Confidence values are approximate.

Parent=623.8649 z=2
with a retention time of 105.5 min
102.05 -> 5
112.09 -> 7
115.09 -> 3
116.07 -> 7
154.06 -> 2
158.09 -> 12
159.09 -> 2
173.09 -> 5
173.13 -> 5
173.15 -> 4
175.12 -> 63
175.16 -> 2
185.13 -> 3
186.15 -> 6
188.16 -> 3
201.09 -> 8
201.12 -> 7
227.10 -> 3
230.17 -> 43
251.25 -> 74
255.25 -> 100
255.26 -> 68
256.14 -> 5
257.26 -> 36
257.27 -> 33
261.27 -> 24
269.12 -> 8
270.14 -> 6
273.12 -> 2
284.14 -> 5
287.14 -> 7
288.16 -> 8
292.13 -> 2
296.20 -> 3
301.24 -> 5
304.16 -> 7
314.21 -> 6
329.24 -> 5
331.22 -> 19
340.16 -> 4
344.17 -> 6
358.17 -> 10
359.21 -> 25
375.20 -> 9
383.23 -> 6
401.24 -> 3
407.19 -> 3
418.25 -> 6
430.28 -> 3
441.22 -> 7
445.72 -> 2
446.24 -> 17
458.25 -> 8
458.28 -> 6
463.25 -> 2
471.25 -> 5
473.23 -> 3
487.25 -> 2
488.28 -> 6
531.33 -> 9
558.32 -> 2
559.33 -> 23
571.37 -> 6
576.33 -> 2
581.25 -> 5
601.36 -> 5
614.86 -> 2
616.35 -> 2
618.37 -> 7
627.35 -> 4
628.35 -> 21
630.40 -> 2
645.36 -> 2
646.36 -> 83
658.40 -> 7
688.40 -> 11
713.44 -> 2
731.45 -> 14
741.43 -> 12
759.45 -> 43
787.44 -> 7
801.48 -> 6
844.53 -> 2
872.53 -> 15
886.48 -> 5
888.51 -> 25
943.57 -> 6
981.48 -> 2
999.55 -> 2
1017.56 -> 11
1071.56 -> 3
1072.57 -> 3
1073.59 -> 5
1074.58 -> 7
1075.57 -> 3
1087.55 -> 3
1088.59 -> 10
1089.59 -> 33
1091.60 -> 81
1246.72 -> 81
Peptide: [TMT6plex]-ESLSILAER
Est. probability: 0.99
Modified residues: a TMT 6/10/11-plex tag on the N-terminus
Calculated mass: 1245.7132 Da
Source protein: Alanine--glyoxylate aminotransferase (A0A3Q2FHK7)
Protein's organism: Cyprinodon variegatus
Precursor neutral mass: 1245.715 Da
Order not fixed by the main ion series: none
Peaks accounted for:
  102.05 Imm-E
  112.09 Imm-R-NH3
  158.09 y1-NH3
  175.12 y1
  230.17 whole tag
  270.14 int SLS-H2O
  287.14 y2-NH3
  288.16 int SLS
  296.20 int LSI-H2O
  304.16 y2
  314.21 int LSI
  331.22 a1
  358.17 y3-NH3
  359.21 b1
  375.20 y3
  401.24 int SLSI
  418.25 a2
  446.24 b2
  471.25 y4-NH3
  488.28 y4
  531.33 a3
  559.33 b3
  601.36 y5
  614.86 parent-H2O²⁺
  618.37 a4
  628.35 b4-H2O
  646.36 b4
  688.40 y6
  731.45 a5
  741.43 b5-H2O
  759.45 b5
  801.48 y7
  844.53 a6
  872.53 b6
  888.51 y8
  943.57 b7
  1246.72 parent
Another precursor seems to contribute: [TMT6plex]-EVLSEPWR (2+, m/z 622.85): y3 458.25, b2 458.28, b3 571.37, b4 658.40, b5 787.44, y7 886.48

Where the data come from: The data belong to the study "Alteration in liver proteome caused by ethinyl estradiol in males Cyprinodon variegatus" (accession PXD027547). Derived from Cyprinodon variegatus. The study asks how the synthetic estrogen ethinyl estradiol changes the liver proteome of adult male sheepshead minnow. Fish were exposed to 100 ng/L ethinyl estradiol or a DMSO solvent control for 7 days. Five pools per treatment, each of three fish, were labelled in one TMT10-plex set and split into 8 fractions. Sample details: run type: fraction series; material: liver; sex: male; TMT mix: 5 ethinyl estradiol 100 ng/L pools and 5 solvent control (DMSO) pools; time: 7 days exposure. Proteins were cut into peptides with trypsin. Instrument | LTQ Orbitrap Elite.